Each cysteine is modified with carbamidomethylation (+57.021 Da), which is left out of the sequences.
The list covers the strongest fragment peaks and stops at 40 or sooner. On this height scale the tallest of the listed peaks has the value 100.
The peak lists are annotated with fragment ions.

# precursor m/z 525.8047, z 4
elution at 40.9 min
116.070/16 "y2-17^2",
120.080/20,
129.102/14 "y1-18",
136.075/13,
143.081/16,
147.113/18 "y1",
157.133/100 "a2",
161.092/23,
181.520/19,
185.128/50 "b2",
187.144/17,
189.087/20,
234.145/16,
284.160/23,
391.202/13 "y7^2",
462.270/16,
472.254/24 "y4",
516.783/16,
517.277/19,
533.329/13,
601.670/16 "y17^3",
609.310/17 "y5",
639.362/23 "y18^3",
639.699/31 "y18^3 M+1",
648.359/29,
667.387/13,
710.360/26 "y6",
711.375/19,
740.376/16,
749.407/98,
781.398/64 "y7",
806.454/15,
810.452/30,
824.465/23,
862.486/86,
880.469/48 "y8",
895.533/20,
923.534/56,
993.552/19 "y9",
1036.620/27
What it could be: {"ALLSTRPAPTVLVATHHSTK": "probable"}
Mods: none
Explained intensity: 42%
Bond coverage: 9 of 19
From protein: Uncharacterized protein (TGME49_313270, S8G2W7)
Location: 1464-1483
Neutral mass: 2099.190 Da
Probable second peptide in the scan: STLTDSLVSK/2 at m/z 525.79, with b2 189.09, y2 234.15, y5 533.33, y6 648.36, y7 749.41, y8 862.49

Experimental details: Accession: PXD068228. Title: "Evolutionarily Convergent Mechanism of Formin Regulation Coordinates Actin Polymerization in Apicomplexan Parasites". The sample material stems from Toxoplasma gondii ME49. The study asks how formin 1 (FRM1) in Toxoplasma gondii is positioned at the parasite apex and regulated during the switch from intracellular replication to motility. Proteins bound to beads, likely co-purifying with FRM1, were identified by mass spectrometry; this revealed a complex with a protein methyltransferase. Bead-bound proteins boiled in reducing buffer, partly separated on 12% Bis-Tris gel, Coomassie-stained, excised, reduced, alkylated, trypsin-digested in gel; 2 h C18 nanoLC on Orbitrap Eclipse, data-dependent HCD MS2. Experimental condition: strain: ME49; extract: in-gel tryptic digest. Enzyme used for proteolysis: trypsin. Data acquired on Orbitrap Eclipse.